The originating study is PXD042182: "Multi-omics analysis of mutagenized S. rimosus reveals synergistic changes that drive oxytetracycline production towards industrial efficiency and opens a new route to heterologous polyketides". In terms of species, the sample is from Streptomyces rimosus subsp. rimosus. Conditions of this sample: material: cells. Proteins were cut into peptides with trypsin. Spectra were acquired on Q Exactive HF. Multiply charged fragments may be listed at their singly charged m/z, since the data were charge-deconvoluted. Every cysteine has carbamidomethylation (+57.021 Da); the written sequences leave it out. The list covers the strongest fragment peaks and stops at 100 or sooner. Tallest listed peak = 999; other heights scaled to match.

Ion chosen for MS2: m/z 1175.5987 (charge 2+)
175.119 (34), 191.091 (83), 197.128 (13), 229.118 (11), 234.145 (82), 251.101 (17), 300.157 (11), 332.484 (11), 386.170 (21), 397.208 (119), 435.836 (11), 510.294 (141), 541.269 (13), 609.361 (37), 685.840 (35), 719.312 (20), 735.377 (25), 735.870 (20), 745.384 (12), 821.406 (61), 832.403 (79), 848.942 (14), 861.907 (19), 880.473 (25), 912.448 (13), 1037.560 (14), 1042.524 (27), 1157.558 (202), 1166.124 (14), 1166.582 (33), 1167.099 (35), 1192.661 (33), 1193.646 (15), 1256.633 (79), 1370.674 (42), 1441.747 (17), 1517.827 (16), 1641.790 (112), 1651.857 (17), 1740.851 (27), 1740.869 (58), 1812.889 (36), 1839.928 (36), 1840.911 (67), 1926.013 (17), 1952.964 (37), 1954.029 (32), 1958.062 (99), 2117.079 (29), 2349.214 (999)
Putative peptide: FEDGNRLPLDVNVGDVVLYSK picked at isotope +1
Assignment confidence: 0.90
Modified residues: none
Organism: Streptomyces rimosus
Stretches of unproven order: F1-D3, G4-R6, P8-L9, G14-D15, S20-K21
Peak assignments: 229.12 = int LD | 234.15 = y2 | 251.10 = int YS | 386.17 = int NVGD | 397.21 = y3 | 510.29 = y4 | 609.36 = y5 | 685.84 = b12²⁺ | 719.31 = b6 | 735.38 = b13²⁺ | 821.41 = b15²⁺ | 832.40 = b7 | 880.47 = y8 | 1042.52 = b9 | 1157.56 = b10 | 1166.58 = parent-NH3²⁺ | 1192.66 = y11 | 1256.63 = b11 | 1370.67 = b12 | 1517.83 = y14 | 1641.79 = b15 | 1740.85 = b16 | 1839.93 = b17 | 1958.06 = y18 | 2349.21 = parent